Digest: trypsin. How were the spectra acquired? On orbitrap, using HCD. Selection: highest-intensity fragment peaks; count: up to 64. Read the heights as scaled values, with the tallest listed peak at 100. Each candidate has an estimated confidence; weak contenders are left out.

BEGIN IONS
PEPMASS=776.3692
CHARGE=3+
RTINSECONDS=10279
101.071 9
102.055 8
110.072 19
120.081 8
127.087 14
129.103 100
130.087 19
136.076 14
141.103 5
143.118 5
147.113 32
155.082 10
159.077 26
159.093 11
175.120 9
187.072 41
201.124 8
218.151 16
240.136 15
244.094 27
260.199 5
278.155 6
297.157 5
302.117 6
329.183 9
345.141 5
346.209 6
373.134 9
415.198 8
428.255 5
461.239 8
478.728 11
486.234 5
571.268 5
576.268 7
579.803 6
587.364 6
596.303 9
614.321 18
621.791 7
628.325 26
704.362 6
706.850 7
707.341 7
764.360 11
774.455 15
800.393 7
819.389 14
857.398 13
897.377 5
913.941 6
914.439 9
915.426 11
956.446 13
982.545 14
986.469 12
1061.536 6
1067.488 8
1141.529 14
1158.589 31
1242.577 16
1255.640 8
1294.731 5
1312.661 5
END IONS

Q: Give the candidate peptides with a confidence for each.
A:
- DAGEKLWDAVTGQHDKDDQAK - confident, 99%

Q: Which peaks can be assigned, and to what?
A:
y1 147.113
y2 218.151
y3 346.209
y4 461.239
y5 576.268
y6 704.362
y7 819.389
y8 956.446
y8++ 478.728
y10 1141.529
y10++ 571.268
y11 1242.577
y11++ 621.791
y13++ 706.850
y14++ 764.360
y15++ 857.398
y16++ 913.941
b2 187.072
b3 244.094
b4 373.134
b6 614.321
b7 800.393
b8 915.426
b9 986.469
y1-H2O 129.103
y1-NH3 130.087
y2-NH3 201.124
y3-NH3 329.183
y9-NH3 1067.488
b6-H2O 596.303
a2 159.077
a4 345.141
internal WD 302.117
internal LWD 415.198
internal GEKL 428.255
internal LWDA 486.234
imm(Q) 101.071
imm(E) 102.055
imm(H) 110.072
imm(W) 159.093
y16++ isotope 914.439

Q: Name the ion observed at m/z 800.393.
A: The ion at m/z 800.393 is b7, corresponding to the first 7 residues (DAGEKLW), charge 1+.

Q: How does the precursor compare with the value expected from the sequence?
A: m/z calculated: 776.3681. Resulting error: +1.4 ppm.

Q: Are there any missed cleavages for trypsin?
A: 2 missed: after K5 and K16.

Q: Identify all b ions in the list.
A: b2, b3, b4, b6, b7, b8 and b9.